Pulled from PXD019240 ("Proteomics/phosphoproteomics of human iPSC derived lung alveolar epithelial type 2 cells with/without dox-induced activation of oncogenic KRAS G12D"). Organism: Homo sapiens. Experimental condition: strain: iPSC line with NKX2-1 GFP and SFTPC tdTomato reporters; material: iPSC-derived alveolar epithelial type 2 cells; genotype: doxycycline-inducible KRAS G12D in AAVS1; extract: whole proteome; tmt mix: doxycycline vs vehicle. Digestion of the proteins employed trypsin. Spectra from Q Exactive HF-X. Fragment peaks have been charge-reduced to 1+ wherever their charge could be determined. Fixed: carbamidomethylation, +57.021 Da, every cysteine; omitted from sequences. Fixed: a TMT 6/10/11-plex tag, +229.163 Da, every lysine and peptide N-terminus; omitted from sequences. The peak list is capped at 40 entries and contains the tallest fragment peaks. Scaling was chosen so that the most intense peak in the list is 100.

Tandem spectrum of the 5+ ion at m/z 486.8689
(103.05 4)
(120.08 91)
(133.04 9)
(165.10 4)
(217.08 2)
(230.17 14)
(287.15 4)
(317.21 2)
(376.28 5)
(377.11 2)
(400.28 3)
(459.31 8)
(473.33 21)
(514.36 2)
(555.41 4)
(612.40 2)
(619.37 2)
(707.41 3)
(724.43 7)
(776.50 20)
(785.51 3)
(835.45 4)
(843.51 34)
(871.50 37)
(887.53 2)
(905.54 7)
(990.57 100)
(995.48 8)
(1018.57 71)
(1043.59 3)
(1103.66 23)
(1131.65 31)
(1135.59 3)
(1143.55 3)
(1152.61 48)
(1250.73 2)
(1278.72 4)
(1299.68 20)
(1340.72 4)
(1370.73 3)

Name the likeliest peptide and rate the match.
RPPSGFFLFCSEFRPK (prob. 99%)

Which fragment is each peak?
[(120.08, "Imm-F"), (133.04, "Imm-C(cam)"), (217.08, "internal-SE"), (230.17, "whole tag"), (376.28, "y1"), (377.11, "internal-CSE"), (473.33, "y2"), (612.40, "y3-17"), (707.41, "b5-17"), (724.43, "b5"), (776.50, "y4"), (843.51, "a6"), (871.50, "b6"), (887.53, "y5-18"), (905.54, "y5"), (990.57, "a7"), (1018.57, "b7"), (1103.66, "a8"), (1131.65, "b8"), (1135.59, "y7-17"), (1152.61, "y7"), (1250.73, "a9"), (1278.72, "b9"), (1299.68, "y8")]

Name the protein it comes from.
High mobility group protein B3 (HMGB3, O15347), residues 95 to 110.